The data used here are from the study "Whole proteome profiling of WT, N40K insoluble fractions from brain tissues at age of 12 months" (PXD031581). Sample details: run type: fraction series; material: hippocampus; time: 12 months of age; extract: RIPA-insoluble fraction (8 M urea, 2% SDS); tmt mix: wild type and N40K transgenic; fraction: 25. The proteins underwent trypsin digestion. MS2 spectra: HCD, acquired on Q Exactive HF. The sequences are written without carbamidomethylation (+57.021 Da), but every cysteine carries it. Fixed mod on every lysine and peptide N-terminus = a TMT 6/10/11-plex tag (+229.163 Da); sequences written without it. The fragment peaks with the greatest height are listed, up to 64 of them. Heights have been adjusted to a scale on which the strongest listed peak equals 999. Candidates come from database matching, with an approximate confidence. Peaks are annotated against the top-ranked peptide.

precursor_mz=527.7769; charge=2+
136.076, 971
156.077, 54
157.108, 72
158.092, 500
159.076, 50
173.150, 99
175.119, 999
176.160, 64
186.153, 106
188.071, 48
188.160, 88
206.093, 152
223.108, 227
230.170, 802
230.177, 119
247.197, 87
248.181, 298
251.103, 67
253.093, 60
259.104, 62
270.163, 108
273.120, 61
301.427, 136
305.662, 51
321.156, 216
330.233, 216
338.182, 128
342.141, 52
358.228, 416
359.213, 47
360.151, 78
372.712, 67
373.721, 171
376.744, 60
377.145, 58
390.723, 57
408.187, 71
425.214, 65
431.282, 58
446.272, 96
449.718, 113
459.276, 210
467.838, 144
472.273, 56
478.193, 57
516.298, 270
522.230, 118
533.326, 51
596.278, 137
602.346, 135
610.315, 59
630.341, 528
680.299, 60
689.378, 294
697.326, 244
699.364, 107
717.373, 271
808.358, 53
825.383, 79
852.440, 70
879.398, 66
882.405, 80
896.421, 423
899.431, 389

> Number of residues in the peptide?
7 residues.

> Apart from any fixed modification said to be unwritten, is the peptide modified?
No modification to report.

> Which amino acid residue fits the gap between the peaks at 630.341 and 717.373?
Measured gap 87.032 versus residue mass 87.032: a match to serine (S).

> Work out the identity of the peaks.
mz,ion
175.12,y1
338.18,y2
425.21,y3
596.28,y5
697.33,y6
358.23,b1
459.28,b2
516.30,b3
630.34,b4
717.37,b5
157.11,y1-18
158.09,y1-17
321.16,y2-17
408.19,y3-17
522.23,y4-17
680.30,y6-17
699.36,b5-18
330.23,a1
431.28,a2
602.35,a4
689.38,a5
159.08,internal TG
223.11,internal SY-28
251.10,internal SY
259.10,internal GNS
273.12,internal TGN
360.15,internal TGNS
136.08,immonium Y
230.17,whole tag

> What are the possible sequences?
QTGNSYR
Estimated probability: 0.99

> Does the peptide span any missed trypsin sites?
No missed cleavages.

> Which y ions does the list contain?
y1, y2, y3, y5 and y6.